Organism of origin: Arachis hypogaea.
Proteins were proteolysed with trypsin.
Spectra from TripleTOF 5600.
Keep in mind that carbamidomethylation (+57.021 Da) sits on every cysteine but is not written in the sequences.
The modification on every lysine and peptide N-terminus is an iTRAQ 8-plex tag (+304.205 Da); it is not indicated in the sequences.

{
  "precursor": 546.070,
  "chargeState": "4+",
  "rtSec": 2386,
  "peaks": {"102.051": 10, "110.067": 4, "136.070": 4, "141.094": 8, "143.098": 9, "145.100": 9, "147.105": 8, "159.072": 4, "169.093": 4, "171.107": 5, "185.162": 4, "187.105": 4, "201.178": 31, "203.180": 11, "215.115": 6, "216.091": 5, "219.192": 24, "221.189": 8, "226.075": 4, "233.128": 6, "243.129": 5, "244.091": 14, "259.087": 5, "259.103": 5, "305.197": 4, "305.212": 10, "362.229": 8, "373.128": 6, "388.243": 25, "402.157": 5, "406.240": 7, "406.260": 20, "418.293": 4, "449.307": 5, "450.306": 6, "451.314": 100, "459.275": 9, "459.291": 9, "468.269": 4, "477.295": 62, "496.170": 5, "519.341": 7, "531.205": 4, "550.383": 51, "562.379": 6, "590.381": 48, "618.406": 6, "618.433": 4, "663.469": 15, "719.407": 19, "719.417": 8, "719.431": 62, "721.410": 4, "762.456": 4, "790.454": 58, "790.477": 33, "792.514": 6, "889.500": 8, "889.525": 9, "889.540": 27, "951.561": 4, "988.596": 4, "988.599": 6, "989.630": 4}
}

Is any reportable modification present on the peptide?
None.

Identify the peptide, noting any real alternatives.
* TALEAVVSANEELVK | very strong

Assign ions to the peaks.
451.31 is y1 | 477.30 is b2 | 790.45 is b5 | 550.38 is y2 | 590.38 is b3 | 388.24 is y4-NH3++ | 406.26 is b1 | 663.47 is y3 | 244.09 is int NE | 305.21 is intact tag | 459.29 is b2-H2O | 889.53 is b6 | 719.42 is b4 | 792.51 is y4 | 562.38 is a3 | 988.60 is b7 | 449.31 is a2 | 402.16 is int SANE | 187.11 is int VS

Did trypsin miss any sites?
Missed sites: 0.

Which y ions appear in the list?
y1, y2, y3 and y4.